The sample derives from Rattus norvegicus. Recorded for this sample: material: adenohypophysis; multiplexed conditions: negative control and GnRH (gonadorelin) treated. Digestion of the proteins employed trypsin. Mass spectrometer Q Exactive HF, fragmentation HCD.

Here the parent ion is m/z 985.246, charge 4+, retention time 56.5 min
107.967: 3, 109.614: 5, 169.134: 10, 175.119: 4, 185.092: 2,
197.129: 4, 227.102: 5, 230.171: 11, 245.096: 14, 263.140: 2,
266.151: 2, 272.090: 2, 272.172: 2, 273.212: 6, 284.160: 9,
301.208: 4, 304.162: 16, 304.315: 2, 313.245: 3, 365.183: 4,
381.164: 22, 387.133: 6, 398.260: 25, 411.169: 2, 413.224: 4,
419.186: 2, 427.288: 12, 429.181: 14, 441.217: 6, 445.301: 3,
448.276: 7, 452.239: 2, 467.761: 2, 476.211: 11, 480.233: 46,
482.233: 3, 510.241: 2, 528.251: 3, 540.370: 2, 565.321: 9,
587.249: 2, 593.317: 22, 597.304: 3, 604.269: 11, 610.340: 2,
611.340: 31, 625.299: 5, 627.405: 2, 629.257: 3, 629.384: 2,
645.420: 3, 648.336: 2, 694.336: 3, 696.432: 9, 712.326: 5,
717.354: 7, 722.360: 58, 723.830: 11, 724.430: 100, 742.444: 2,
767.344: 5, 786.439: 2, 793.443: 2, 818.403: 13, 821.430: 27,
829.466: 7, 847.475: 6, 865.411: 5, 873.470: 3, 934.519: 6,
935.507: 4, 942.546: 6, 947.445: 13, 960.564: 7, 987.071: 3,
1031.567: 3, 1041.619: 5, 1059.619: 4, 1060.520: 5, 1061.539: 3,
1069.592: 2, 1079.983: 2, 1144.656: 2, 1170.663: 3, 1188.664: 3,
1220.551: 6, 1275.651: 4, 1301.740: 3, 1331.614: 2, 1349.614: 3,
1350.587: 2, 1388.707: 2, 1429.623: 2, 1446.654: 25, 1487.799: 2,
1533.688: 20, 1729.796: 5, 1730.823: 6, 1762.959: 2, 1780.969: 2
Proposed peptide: [TMT6plex]-C[Trioxidation]VLEVISDSLSK[TMT6plex]PSPM[Oxidation]PVSPEC[Carbamidomethyl]LETLQGDER
How sure: fair
Alternatives: [TMT6plex]-C[Trioxidation]VLEVISDSLSK[TMT6plex]PSP[Oxidation]MPVSPEC[Carbamidomethyl]LETLQGDER [speculative]; [TMT6plex]-C[Trioxidation]VLEVISDSLSK[TMT6plex]P[Oxidation]SPMPVSPEC[Carbamidomethyl]LETLQGDER [speculative]
Positional isomers that this scan does not fully resolve.
From protein: Chromogranin-A (Chga, P10354)
Protein positions: 35-65
Fragment matches (top candidate):
PV-CO internal: 169.134
y1: 175.119
PS internal: 185.092
PV internal: 197.129
PE internal: 227.102
intact tag: 230.171
PM[Oxidation] internal: 245.096
PVS-H2O internal: 266.151
PVS internal: 284.160
y2: 304.162
b1: 381.164
PEC[Carbamidomethyl] internal: 387.133
y3: 419.186
SK[TMT6plex]-H2O internal: 427.288
PSPM[Oxidation] internal: 429.181
PM[Oxidation]PV internal: 441.217
SK[TMT6plex] internal: 445.301
a2: 452.239
y4: 476.211
b2: 480.233
PM[Oxidation]PVS internal: 528.251
a3: 565.321
y5-NH3: 587.249
b3: 593.317
y5: 604.269
PSPM[Oxidation]PV internal: 625.299
PEC[Carbamidomethyl]LE internal: 629.257
SK[TMT6plex]PS internal: 629.384
y6: 717.354
b4: 722.360
y12^2: 723.830
y13^2: 767.344
y7: 818.403
b5: 821.430
y15^2: 865.411
b6: 934.519
y8: 947.445
b15^2: 1031.567
y9: 1060.520
y10: 1220.551
y11: 1349.614
y12-NH3: 1429.623
y12: 1446.654
y13: 1533.688
y15: 1729.796
b12-H2O: 1762.959
b12: 1780.969